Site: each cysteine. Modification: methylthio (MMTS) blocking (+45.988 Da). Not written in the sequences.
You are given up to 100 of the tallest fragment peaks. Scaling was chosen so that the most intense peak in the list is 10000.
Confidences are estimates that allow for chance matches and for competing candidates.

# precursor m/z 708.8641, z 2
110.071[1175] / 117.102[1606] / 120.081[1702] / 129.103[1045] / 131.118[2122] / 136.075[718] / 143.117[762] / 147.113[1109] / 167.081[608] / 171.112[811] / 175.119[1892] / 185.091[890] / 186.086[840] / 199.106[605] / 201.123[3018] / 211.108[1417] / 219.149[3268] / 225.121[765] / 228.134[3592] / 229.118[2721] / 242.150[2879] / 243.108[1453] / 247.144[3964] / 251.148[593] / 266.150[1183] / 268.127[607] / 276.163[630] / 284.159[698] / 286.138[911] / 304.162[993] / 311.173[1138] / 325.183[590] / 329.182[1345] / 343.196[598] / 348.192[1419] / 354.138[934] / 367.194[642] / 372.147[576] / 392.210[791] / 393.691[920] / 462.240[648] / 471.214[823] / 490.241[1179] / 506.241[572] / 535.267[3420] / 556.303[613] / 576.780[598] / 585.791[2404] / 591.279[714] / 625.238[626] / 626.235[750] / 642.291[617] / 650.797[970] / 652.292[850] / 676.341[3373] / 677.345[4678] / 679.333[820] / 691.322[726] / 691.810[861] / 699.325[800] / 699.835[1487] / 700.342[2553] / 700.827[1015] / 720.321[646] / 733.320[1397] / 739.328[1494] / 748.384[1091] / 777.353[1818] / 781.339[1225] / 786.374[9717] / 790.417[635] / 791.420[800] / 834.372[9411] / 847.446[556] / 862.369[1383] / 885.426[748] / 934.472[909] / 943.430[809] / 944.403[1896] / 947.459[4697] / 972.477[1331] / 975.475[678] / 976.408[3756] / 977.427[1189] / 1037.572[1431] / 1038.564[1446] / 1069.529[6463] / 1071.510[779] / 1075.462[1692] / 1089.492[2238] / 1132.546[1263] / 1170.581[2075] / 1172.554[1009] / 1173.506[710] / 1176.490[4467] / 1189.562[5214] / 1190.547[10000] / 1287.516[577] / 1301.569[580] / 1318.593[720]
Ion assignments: 120.081 [Imm-F], 175.119 [y1], 219.149 [a2], 247.144 [b2], 266.150 [PSV-H2O internal], 268.127 [TPS-H2O internal], 284.159 [PSV internal], 286.138 [TPS internal], 304.162 [y2], 348.192 [b3], 393.691 [y6^2+], 535.267 [y9^2+], 585.791 [y10^2+], 700.342 [prec-NH3^2+], 786.374 [y6], 972.477 [y8], 1069.529 [y9], 1170.581 [y10]
Top candidate: FVTPSVPQQEER - firm
Modified residues: none; Calculated mass: 1415.7045 Da; Mass error: +6.5 ppm; Explained intensity: 27%; Cleavages seen: 6 of 11; Stretches of unproven order: F1-V2, S5-V6, P7-E10
Probable second peptide in the scan: LQTMYEMETSGK, 2+, precursor 709.32. Ions: 147.113 [y1], 242.150 [b2], 343.196 [b3], 781.339 [y7], 944.403 [y8], 1176.490 [y10]

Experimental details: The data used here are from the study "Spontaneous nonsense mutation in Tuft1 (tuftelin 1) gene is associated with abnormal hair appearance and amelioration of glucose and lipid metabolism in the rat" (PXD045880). organism=Rattus norvegicus. Recorded for this sample: strain: BXH6 recombinant inbred; material: liver; genotype: Tuft1 nonsense mutant. The proteins underwent trypsin digestion. The peptide ions were fragmented by HCD; the mass spectrometer was Orbitrap Exploris 480.